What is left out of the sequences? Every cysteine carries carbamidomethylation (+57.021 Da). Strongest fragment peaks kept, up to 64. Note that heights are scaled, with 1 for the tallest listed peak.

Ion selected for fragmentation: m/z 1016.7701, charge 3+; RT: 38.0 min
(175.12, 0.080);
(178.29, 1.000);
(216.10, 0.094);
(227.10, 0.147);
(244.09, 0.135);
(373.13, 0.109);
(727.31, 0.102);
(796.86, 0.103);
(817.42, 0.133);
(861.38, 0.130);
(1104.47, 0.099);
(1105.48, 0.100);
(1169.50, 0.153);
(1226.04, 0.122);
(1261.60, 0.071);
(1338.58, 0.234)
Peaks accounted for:
175.12 y1
817.42 y6
1261.60 y10
796.86 y13++
861.38 y14++
1104.47 y18++
1338.58 y22++
244.09 b2
373.13 b3
216.10 a2
227.10 int EP
727.31 int PEIEEE
ID: NEEPEIEEEIDESEDETVDEERVER [0.90]
Formula: C122H190N32O59
Calculated mass: 3047.2851 Da
Intensity explained: 51%
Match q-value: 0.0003
Protein match: Cell division protein DamX (damX, Q8X826)
Location: 62-86
Measured neutral mass: 3047.288 Da
Stretches of unproven order: N1-E2, P4-E7, E8-D11, S13-D15, E16-D19, E20-E24

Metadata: The material is from Escherichia coli. Sample conditions: run type: fraction series; strain: K12; material: affinity pull-down eluate from cell lysate; genotype: SPA-tagged yacL; treatment: anti-FLAG pull-down, bait YacL; extract: sulfo-SDA crosslinked tryptic peptides, peptide size exclusion fraction; fraction: SEC fraction 07. enzyme=trypsin. Data acquired on Orbitrap Fusion Lumos.